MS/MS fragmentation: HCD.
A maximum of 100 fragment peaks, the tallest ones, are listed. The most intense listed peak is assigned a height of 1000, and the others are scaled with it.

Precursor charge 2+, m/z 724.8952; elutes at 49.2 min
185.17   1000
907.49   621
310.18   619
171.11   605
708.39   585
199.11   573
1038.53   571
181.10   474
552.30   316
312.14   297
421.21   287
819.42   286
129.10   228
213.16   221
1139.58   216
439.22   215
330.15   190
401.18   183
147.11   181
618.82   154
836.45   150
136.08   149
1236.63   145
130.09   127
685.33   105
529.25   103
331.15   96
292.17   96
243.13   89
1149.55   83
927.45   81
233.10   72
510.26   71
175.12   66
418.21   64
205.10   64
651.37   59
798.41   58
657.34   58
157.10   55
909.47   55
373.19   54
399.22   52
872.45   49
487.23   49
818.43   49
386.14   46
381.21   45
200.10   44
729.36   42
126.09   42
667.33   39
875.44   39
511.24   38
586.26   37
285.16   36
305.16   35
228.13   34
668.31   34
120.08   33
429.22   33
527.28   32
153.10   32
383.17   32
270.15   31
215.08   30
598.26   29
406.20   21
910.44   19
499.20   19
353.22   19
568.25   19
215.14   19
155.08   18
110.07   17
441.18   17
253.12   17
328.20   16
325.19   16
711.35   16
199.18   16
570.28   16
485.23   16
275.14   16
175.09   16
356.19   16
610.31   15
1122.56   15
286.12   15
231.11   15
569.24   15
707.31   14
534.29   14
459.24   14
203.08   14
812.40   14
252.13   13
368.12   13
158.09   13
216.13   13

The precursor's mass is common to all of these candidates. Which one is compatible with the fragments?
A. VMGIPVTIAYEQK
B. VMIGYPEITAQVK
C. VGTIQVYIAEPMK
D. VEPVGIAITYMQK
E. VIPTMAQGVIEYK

VIPTMAQGVIEYK, candidate E. Matched b and y ion counts: 2 for A, 2 for B, 2 for C, 1 for D and 14 for E.

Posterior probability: 99%
Interpreted peaks:
147.11	y_1
310.18	y_2
439.22	y_3
552.30	y_4
651.37	y_5
708.39	y_6
836.45	y_7
907.49	y_8
1038.53	y_9
1139.58	y_10
1236.63	y_11
618.82	y_11++
213.16	b_2
798.41	b_8
129.10	y_1-H2O
130.09	y_1-NH3
292.17	y_2-H2O
421.21	y_3-H2O
534.29	y_4-H2O
818.43	y_7-H2O
819.42	y_7-NH3
1122.56	y_10-NH3
610.31	y_11-NH3++
185.17	a_2
157.10	int(GV)
171.11	int(PT-CO)
175.09	int(MA-CO)
181.10	int(PT-H2O)
199.11	int(PT)
200.10	int(AQ)
203.08	int(MA)
205.10	int(TM-CO)
215.08	int(TM-H2O)
215.14	int(IE-CO)
233.10	int(TM)
243.13	int(IE)
285.16	int(QGV)
312.14	int(PTM-H2O)
330.15	int(PTM)
331.15	int(MAQ)
356.19	int(AQGV)
399.22	int(GVIE)
401.18	int(PTMA)
406.20	int(IEY)
529.25	int(PTMAQ)
586.26	int(PTMAQG)
136.08	imm(Y)